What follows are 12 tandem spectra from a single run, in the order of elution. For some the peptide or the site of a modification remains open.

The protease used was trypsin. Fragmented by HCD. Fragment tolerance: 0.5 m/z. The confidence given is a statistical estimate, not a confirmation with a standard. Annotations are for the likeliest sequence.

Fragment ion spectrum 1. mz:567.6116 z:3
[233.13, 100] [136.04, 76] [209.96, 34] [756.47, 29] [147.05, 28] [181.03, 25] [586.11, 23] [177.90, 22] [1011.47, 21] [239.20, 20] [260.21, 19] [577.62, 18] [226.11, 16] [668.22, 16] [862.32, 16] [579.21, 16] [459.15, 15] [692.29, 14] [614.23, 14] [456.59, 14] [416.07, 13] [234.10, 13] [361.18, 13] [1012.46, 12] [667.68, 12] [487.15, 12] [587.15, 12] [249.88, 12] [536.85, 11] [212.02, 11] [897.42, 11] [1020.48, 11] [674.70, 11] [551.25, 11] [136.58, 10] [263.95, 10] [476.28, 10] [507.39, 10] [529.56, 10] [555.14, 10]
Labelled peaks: 147.05: y1 | 233.13: b2 | 361.18: b3 | 555.14: b9 2+ | 577.62: y9 2+ | 668.22: b11 2+
Possible peptides: {"MTQSVMDWEKVAFK isolated at M+1": "doubtful"}

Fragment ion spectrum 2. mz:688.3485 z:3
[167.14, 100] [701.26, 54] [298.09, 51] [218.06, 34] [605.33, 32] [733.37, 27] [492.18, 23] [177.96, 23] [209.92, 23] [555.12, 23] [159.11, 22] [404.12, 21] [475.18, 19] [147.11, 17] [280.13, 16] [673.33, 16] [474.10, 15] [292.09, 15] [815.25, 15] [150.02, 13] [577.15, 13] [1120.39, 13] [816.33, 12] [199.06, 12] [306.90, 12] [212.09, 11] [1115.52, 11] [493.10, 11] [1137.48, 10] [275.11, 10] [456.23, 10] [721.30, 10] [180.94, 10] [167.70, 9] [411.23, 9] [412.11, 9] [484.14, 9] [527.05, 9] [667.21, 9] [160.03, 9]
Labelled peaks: 147.11: y1 | 159.11: imm W | 167.14: a1 | 218.06: y2 | 292.09: b2 | 404.12: y3 | 474.10: b4-H2O | 475.18: y4 | 492.18: b4 | 605.33: b5 | 701.26: y6 | 733.37: b6 | 815.25: y7 | 1115.52: y10 | 1120.39: b10
Possible peptides: {"H(+57.02)PTVLQNTDGKNPEAWAK": "tentative", "(+57.02)-HPTVLQNTDGKNPEAWAK": "doubtful"}

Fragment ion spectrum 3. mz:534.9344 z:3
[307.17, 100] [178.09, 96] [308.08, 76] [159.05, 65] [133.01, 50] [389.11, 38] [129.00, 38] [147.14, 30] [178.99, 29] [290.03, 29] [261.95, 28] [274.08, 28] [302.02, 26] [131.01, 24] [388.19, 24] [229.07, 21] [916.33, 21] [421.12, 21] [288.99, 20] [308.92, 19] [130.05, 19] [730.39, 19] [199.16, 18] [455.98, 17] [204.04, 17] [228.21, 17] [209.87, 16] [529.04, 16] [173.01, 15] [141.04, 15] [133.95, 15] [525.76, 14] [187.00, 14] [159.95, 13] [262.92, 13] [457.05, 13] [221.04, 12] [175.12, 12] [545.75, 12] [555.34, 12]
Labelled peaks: 129.00: y1-H2O | 131.01: a2 | 141.04: b2-H2O | 147.14: y1 | 187.00: y2-NH3 | 204.04: y2 | 274.08: b3 | 389.11: y3 | 529.04: prec-H2O 3+ | 730.39: y6 | 916.33: y7
Possible peptides: {"ASDADLNWNNLK(+57.02)GK": "fairly confident"}

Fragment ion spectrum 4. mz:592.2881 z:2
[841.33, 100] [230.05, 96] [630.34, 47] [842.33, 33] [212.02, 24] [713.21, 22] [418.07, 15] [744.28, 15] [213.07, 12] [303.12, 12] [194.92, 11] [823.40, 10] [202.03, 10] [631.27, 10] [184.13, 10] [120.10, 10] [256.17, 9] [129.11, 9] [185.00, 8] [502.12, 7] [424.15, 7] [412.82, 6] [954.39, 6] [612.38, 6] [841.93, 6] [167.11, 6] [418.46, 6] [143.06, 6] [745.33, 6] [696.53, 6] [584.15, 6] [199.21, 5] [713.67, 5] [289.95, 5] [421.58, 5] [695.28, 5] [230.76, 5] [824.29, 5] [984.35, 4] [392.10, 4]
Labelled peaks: 129.11: y1-H2O | 202.03: a2 | 212.02: b2-H2O | 230.05: b2 | 303.12: y2 | 418.07: y3 | 612.38: y5-H2O | 630.34: y5 | 631.27: y5 M+1 | 744.28: y6 | 745.33: y6 M+1 | 823.40: y7-H2O | 841.33: y7 | 954.39: y8
Possible peptides: {"DNLPNPDDRK": "confident"}

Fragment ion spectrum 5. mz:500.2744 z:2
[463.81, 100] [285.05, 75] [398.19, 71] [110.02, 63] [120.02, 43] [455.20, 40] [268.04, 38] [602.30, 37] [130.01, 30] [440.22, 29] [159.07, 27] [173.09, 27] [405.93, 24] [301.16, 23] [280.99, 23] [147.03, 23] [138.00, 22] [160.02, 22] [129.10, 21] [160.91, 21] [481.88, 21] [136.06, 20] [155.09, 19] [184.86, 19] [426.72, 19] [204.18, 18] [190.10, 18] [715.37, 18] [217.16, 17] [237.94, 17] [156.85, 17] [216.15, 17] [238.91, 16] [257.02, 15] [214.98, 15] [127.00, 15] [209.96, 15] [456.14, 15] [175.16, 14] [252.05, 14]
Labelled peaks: 110.02: imm H | 129.10: y1-H2O | 130.01: y1-NH3 | 147.03: y1 | 204.18: y2 | 257.02: a2 | 285.05: b2 | 301.16: y3 | 398.19: y4 or b3 | 426.72: y8 2+ | 455.20: y5 | 456.14: y5 M+1 | 602.30: y6 | 715.37: y7
Possible peptides: {"FHLFGPPGK": "confident"}

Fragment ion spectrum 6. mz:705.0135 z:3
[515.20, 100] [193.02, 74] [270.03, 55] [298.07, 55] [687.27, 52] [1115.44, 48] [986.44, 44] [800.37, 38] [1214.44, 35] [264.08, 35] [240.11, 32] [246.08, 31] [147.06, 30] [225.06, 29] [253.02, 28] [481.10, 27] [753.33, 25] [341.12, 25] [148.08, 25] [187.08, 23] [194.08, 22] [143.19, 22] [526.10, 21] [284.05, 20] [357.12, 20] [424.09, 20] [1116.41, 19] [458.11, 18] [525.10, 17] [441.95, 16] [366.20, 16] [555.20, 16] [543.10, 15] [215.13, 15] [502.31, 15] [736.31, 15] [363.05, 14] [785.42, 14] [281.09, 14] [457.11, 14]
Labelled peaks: 147.06: y1 | 246.08: y2 | 298.07: b2-NH3 | 458.11: y4 | 515.20: y5 | 525.10: b4-H2O | 526.10: b4-NH3 | 543.10: b4 | 555.20: b9-H2O 2+ | 687.27: y7 | 736.31: y14 2+ | 753.33: b6-H2O | 800.37: y8 | 986.44: y10 | 1115.44: y11 | 1116.41: y11 M+1 | 1214.44: y12
Possible peptides: {"QE(+57.02)LDVEKVEGELGDGPDVK": "tentative", "QELD(+57.02)VEKVEGELGDGPDVK": "doubtful", "(+57.02)-QELDVEKVEGELGDGPDVK": "doubtful"}

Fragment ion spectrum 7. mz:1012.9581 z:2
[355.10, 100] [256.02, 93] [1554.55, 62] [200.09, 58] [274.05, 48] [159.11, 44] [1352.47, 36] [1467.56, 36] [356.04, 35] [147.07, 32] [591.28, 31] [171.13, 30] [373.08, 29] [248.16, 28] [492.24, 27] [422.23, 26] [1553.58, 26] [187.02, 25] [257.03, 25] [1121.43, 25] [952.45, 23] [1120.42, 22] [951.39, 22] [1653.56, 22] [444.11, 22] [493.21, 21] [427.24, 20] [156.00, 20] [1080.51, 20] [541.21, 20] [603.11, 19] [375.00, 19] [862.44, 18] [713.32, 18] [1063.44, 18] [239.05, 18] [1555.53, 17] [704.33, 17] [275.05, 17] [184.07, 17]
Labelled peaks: 147.07: y1 | 248.16: y2 | 256.02: b2-H2O | 274.05: b2 | 355.10: b3-H2O | 356.04: b3-H2O M+1 | 373.08: b3 | 492.24: y4 | 541.21: b5-H2O | 591.28: y5 | 713.32: b7-H2O | 951.39: y8 | 1063.44: y9-NH3 | 1080.51: y9 | 1553.58: y14
Possible peptides: {"WSVVSN(+0.98)GDVEC(+57.02)TVVDETK": "tentative"}

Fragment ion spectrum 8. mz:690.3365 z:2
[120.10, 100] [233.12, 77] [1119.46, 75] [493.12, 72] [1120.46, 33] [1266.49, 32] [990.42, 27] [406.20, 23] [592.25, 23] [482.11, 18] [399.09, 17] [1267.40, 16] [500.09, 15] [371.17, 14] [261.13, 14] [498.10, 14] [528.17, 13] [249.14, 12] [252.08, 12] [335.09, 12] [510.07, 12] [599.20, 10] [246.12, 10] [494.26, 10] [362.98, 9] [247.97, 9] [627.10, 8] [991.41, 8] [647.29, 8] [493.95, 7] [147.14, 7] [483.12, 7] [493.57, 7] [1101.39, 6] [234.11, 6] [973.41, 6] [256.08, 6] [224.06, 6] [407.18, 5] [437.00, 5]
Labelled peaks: 120.10: imm F | 147.14: y1 | 233.12: a2 | 246.12: y2 | 261.13: b2 | 406.20: y3 | 407.18: y3 M+1 | 493.12: y4 | 592.25: y5 | 973.41: y9-NH3 | 990.42: y9 | 991.41: y9 M+1 | 1101.39: y10-H2O | 1119.46: y10 | 1120.46: y10 M+1 | 1266.49: y11 | 1267.40: y11 M+1
Possible peptides: {"IFEN(-17.03)GPFVSC(+57.02)VK": "leaning"}

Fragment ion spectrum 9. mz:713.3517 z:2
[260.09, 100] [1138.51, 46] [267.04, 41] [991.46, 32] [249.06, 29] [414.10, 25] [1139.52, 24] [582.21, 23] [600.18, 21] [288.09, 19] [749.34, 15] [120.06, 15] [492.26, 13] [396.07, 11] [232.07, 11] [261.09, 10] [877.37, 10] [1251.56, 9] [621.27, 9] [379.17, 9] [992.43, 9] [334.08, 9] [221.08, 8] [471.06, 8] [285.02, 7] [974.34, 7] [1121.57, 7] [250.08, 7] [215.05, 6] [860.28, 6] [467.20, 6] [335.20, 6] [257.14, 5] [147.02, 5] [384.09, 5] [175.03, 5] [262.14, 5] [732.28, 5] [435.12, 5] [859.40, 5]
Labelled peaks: 120.06: imm F | 147.02: a1 | 215.05: y2-NH3 | 232.07: y2 | 260.09: a2 | 288.09: b2 | 379.17: y3 | 435.12: b3 | 492.26: y4 | 621.27: y5 | 732.28: y6-NH3 | 749.34: y6 | 859.40: y7-H2O | 860.28: y7-NH3 | 877.37: y7 | 974.34: y8-NH3 | 991.46: y8 | 992.43: y8 M+1 | 1121.57: y9-NH3 | 1138.51: y9 | 1139.52: y9 M+1 | 1251.56: y10 or b10
Possible peptides: {"(+43.01)-MLFNQQELFGR": "fairly confident"}

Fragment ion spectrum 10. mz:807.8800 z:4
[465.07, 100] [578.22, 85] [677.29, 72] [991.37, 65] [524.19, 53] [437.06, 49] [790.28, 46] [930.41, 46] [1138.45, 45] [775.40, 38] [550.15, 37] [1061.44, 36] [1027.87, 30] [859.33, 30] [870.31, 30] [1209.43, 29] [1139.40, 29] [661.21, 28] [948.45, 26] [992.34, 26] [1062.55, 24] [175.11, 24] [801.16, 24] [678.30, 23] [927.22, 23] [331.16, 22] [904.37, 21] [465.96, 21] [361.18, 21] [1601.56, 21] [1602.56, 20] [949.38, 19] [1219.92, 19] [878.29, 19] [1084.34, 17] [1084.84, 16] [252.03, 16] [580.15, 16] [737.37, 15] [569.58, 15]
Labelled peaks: 175.11: y1 | 331.16: y4 2+ | 361.18: y2 | 437.06: a4 | 465.07: b4 | 465.96: b4 M+1 | 524.19: y3 | 550.15: a5 | 569.58: y8 2+ | 578.22: b5 | 661.21: y4 | 677.29: b6 | 678.30: b6 M+1 | 775.40: y5 | 790.28: b7 | 801.16: y13 2+ | 859.33: b8-H2O | 870.31: y14 2+ | 878.29: b17 2+ | 904.37: y6 | 927.22: y15 2+ | 930.41: b9-H2O | 948.45: b9 | 949.38: b9 M+1 | 991.37: y7 | 992.34: y7 M+1 | 1027.87: y17 2+ | 1061.44: b10 | 1062.55: b10 M+1 | 1084.34: y18 2+ | 1138.45: y8 | 1139.40: y8 M+1 | 1209.43: y9 | 1219.92: y21 2+ | 1601.56: y13 | 1602.56: y13 M+1
Possible peptides: {"C(+39.99)SPHLVLSALLSDNHGATYAFSENHYWR": "leaning"}

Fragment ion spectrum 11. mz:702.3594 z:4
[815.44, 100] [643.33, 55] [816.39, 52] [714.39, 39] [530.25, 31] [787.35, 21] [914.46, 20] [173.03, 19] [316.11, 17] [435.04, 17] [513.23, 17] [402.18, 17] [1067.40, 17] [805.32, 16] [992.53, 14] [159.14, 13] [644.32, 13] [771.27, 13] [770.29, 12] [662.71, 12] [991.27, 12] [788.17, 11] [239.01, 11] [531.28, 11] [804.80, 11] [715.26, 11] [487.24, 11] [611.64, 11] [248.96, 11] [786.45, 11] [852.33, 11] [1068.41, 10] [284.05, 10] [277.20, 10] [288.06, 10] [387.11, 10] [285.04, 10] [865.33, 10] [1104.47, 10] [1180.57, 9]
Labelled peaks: 288.06: y2 | 402.18: y3 | 513.23: y4-NH3 | 530.25: y4 | 531.28: y4 M+1 | 643.33: y5 | 644.32: y5 M+1 | 714.39: y6 | 770.29: y13 2+ | 815.44: y7 | 816.39: y7 M+1 | 865.33: b14 2+ | 914.46: y8 | 991.27: b8 | 1104.47: b9
Possible peptides: {"(+43.01)-IPSKMDFELYLGYEYVTALQNLR": "leaning"}

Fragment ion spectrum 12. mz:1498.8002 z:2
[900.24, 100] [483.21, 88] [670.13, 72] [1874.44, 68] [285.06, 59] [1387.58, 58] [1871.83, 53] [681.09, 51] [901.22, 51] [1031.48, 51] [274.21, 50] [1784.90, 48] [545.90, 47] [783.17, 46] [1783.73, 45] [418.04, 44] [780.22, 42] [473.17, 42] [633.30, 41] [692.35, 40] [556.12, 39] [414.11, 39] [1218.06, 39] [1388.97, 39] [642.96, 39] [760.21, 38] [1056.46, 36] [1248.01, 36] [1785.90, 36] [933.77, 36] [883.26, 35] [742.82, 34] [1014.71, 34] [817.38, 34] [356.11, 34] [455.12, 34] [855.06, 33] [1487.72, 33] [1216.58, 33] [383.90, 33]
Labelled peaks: 285.06: y2-H2O | 418.04: b4 | 760.21: y7 | 783.17: b8-H2O | 883.26: b9-NH3 | 900.24: b9 | 901.22: b9 M+1 | 1031.48: y10 | 1387.58: y14 | 1783.73: y18 | 1784.90: y18 M+1
Possible peptides: {"(+57.02)-SGESPTANVLLSPLSVATALSALSLGAEQR": "doubtful", "SGE(+57.02)SPTANVLLSPLSVATALSALSLGAEQR": "doubtful"}